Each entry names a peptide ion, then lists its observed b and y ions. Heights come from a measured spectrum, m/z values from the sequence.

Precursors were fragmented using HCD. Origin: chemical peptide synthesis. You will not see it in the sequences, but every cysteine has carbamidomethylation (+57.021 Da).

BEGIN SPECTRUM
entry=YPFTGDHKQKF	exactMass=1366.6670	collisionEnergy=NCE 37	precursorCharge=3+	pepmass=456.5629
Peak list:
    166.0863 ... 100 = y1
    261.1234 ... 21 = b2
    294.1812 ... 53 = y2
    344.2005 ... 50 = y5++
    422.2398 ... 13 = y3
    430.2247 ... 19 = y7++
    480.7485 ... 56 = y8++
    550.3348 ... 41 = y4
    554.2827 ... 37 = y9++
    566.2609 ... 49 = b5
    602.8091 ... 13 = y10++
    687.3937 ... 34 = y5
    802.4206 ... 8 = y6
    859.4421 ... 35 = y7
    960.4897 ... 60 = y8
    1107.5582 ... 10 = y9
END SPECTRUM

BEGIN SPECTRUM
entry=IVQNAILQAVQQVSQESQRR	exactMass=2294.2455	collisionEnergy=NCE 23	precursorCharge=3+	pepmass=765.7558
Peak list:
    175.1190 ... 2 = y1
    213.1598 ... 44 = b2
    341.2183 ... 31 = b3
    445.7256 ... 2 = y7++
    455.2613 ... 11 = b4
    526.2984 ... 38 = b5
    559.2891 ... 4 = y9++
    623.3184 ... 5 = y10++
    639.3824 ... 15 = b6
    672.8525 ... 10 = y11++
    708.3711 ... 26 = y12++
    752.4665 ... 6 = b7
    772.4004 ... 53 = y13++
    828.9424 ... 100 = y14++
    880.5251 ... 2 = b8
    885.4845 ... 93 = y15++
    921.0031 ... 35 = y16++
    951.5622 ... 2 = b9
    978.0245 ... 79 = y17++
    989.5123 ... 9 = y8
    1042.0538 ... 97 = y18++
    1091.5880 ... 7 = y19++
END SPECTRUM

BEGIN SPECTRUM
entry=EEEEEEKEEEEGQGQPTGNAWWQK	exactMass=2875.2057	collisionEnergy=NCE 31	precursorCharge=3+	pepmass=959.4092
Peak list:
    147.1128 ... 8 = y1
    259.0925 ... 38 = b2
    275.1714 ... 9 = y2
    388.1351 ... 14 = b3
    461.2507 ... 24 = y3
    517.1777 ... 5 = b4
    544.2696 ... 33 = y9++
    646.2202 ... 9 = b5
    647.3300 ... 15 = y4
    718.3671 ... 9 = y5
    775.2628 ... 5 = b6
    831.3185 ... 7 = b14++
    889.4315 ... 15 = y7
    903.3578 ... 6 = b7
    990.4792 ... 14 = y8
    1032.4004 ... 7 = b8
    1087.5320 ... 100 = y9
    1161.4430 ... 7 = b9
    1290.4856 ... 6 = b10
    1419.5282 ... 4 = b11
END SPECTRUM

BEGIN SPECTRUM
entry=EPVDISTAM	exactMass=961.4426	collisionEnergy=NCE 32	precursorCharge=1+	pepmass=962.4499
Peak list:
    150.0583 ... 10 = y1
    221.0954 ... 24 = y2
    227.1026 ... 20 = b2
    322.1431 ... 7 = y3
    326.1711 ... 12 = b3
    409.1751 ... 9 = y4
    441.1980 ... 100 = b4
    522.2592 ... 2 = y5
    554.2820 ... 66 = b5
    641.3141 ... 12 = b6
    742.3618 ... 5 = b7
    813.3989 ... 6 = b8
END SPECTRUM

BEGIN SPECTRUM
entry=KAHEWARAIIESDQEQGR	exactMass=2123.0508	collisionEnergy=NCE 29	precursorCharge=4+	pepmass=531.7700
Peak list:
    175.1190 ... 5 = y1
    180.6031 ... 1 = y3++
    200.1394 ... 1 = b2
    232.1404 ... 16 = y2
    245.1244 ... 1 = y4++
    309.1537 ... 2 = y5++
    337.1983 ... 2 = b3
    355.1980 ... 2 = b9+++
    360.1990 ... 30 = y3
    366.6672 ... 1 = y6++
    392.8927 ... 2 = b10+++
    435.9069 ... 5 = b11+++
    464.9176 ... 1 = b12+++
    466.2408 ... 2 = b4
    475.7514 ... 3 = b8++
    489.2416 ... 32 = y4
    503.2599 ... 3 = b13+++
    532.2934 ... 100 = b9++
    588.8354 ... 30 = b10++
    617.3002 ... 12 = y5
    652.3202 ... 2 = b5
    653.3568 ... 31 = b11++
    696.8727 ... 12 = b12++
    732.3271 ... 4 = y6
    754.3862 ... 20 = b13++
    818.4155 ... 6 = b14++
    1063.5796 ... 1 = b9
END SPECTRUM

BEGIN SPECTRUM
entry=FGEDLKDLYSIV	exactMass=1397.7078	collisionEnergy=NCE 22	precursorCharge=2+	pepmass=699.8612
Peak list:
    118.0863 ... 11 = y1
    205.0972 ... 7 = b2
    231.1703 ... 51 = y2
    318.2024 ... 22 = y3
    334.1397 ... 8 = b3
    449.1667 ... 9 = b4
    459.7320 ... 1 = b8++
    481.2657 ... 9 = y4
    541.2637 ... 9 = b9++
    562.2507 ... 31 = b5
    584.7797 ... 69 = b10++
    594.3497 ... 1 = y5
    597.8163 ... 2 = y10++
    641.3217 ... 42 = b11++
    690.3457 ... 7 = b6
    805.3727 ... 3 = b7
    837.4716 ... 8 = y7
    918.4567 ... 17 = b8
    950.5557 ... 4 = y8
    1065.5826 ... 6 = y9
    1081.5200 ... 41 = b9
    1168.5521 ... 100 = b10
    1194.6252 ... 1 = y10
    1251.6467 ... 3 = y11
    1281.6361 ... 14 = b11
END SPECTRUM

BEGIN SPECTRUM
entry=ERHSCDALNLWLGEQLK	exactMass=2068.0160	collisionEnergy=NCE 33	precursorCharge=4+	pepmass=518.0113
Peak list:
    147.1128 ... 13 = y1
    260.1969 ... 11 = y2
    286.1510 ... 2 = b2
    344.2054 ... 2 = y6++
    388.2554 ... 4 = y3
    393.1534 ... 16 = b6++
    423.2099 ... 3 = b3
    428.6720 ... 47 = b7++
    461.5472 ... 2 = b11+++
    485.2140 ... 30 = b8++
    542.2355 ... 100 = b9++
    574.3195 ... 69 = y5
    598.7775 ... 36 = b10++
    687.4036 ... 61 = y6
    691.8171 ... 3 = b11++
    785.2995 ... 4 = b6
    856.3366 ... 14 = b7
    873.4828 ... 9 = y7
    969.4207 ... 10 = b8
    1083.4636 ... 15 = b9
    1196.5477 ... 4 = b10
END SPECTRUM

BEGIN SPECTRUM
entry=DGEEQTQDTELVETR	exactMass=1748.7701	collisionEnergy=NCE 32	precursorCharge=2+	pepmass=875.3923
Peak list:
    173.0557 ... 15 = b2
    175.1190 ... 19 = y1
    276.1666 ... 45 = y2
    302.0983 ... 38 = b3
    405.2092 ... 57 = y3
    431.1409 ... 17 = b4
    504.2776 ... 31 = y4
    559.1995 ... 7 = b5
    617.3617 ... 38 = y5
    660.2471 ... 7 = b6
    746.4043 ... 19 = y6
    788.3057 ... 3 = b7
    847.4520 ... 46 = y7
    962.4789 ... 81 = y8
    1090.5375 ... 54 = y9
    1191.5852 ... 100 = y10
    1319.6438 ... 25 = y11
    1448.6864 ... 6 = y12
END SPECTRUM

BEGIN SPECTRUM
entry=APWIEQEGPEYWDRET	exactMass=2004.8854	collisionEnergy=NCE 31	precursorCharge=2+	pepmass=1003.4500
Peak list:
    169.0972 ... 38 = b2
    249.1081 ... 1 = y2
    355.1765 ... 100 = b3
    405.2092 ... 37 = y3
    468.2605 ... 28 = b4
    520.2361 ... 19 = y4
    548.2407 ... 1 = y8++
    597.3031 ... 19 = b5
    705.3021 ... 1 = y11++
    706.3155 ... 21 = y5
    725.3617 ... 10 = b6
    854.4043 ... 12 = b7
    869.3788 ... 18 = y6
    879.3995 ... 1 = b14++
    911.4258 ... 5 = b8
    919.4050 ... 2 = y14++
    943.9208 ... 2 = b15++
    967.9314 ... 8 = y15++
    998.4214 ... 2 = y7
    1095.4741 ... 25 = y8
    1137.5211 ... 2 = b10
    1152.4956 ... 64 = y9
    1281.5382 ... 28 = y10
    1300.5845 ... 1 = b11
    1409.5968 ... 24 = y11
    1538.6394 ... 32 = y12
    1651.7235 ... 14 = y13
    1837.8027 ... 5 = y14
END SPECTRUM

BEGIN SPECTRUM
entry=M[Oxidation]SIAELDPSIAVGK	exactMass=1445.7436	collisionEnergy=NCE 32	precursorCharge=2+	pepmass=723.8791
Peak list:
    147.1128 ... 4 = y1
    204.1343 ... 24 = y2
    235.0747 ... 61 = b2
    303.2027 ... 14 = y3
    348.1588 ... 84 = b3
    374.2398 ... 30 = y4
    419.1959 ... 13 = b4
    450.2635 ... 2 = y9++
    487.3239 ... 7 = y5
    548.2385 ... 6 = b5
    574.3559 ... 2 = y6
    671.4086 ... 100 = y7
    776.3495 ... 5 = b7
    786.4356 ... 30 = y8
    899.5197 ... 33 = y9
    960.4343 ... 1 = b9
    1028.5623 ... 32 = y10
    1099.5994 ... 72 = y11
    1144.5554 ... 2 = b11
    1212.6835 ... 12 = y12
    1243.6239 ... 1 = b12
    1299.7155 ... 4 = y13
END SPECTRUM

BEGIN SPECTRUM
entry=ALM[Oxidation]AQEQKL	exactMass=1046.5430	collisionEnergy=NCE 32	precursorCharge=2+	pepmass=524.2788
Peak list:
    132.1019 ... 6 = y1
    185.1284 ... 58 = b2
    260.1969 ... 55 = y2
    332.1638 ... 40 = b3
    388.2554 ... 16 = y3
    403.2010 ... 11 = b4
    432.2182 ... 20 = y7++
    488.7602 ... 8 = y8++
    517.2980 ... 20 = y4
    531.2595 ... 7 = b5
    645.3566 ... 23 = y5
    660.3021 ... 13 = b6
    716.3937 ... 99 = y6
    788.3607 ... 4 = b7
    863.4291 ... 100 = y7
END SPECTRUM

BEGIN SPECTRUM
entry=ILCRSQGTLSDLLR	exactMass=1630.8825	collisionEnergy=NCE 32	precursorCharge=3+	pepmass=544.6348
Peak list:
    175.1190 ... 6 = y1
    227.1754 ... 7 = b2
    272.1572 ... 1 = b4++
    288.2030 ... 2 = y2
    302.1767 ... 1 = y5++
    315.6732 ... 1 = b5++
    358.7187 ... 1 = y6++
    379.7025 ... 1 = b6++
    387.2061 ... 1 = b3
    401.2871 ... 15 = y3
    408.2133 ... 1 = b7++
    458.7371 ... 1 = b8++
    501.7826 ... 1 = y9++
    516.3140 ... 8 = y4
    543.3072 ... 1 = b4
    603.3461 ... 30 = y5
    616.3086 ... 1 = b11++
    623.3491 ... 5 = y11++
    630.3392 ... 1 = b5
    672.8506 ... 1 = b12++
    703.3644 ... 100 = y12++
    716.4301 ... 13 = y6
    729.3927 ... 1 = b13++
    758.3978 ... 3 = b6
    759.9065 ... 66 = y13++
    815.4193 ... 3 = b7
    817.4778 ... 3 = y7
    874.4993 ... 6 = y8
    916.4669 ... 5 = b8
    1002.5579 ... 1 = y9
    1029.5510 ... 1 = b9
    1089.5898 ... 2 = y10
    1231.6100 ... 1 = b11
    1344.6940 ... 1 = b12
END SPECTRUM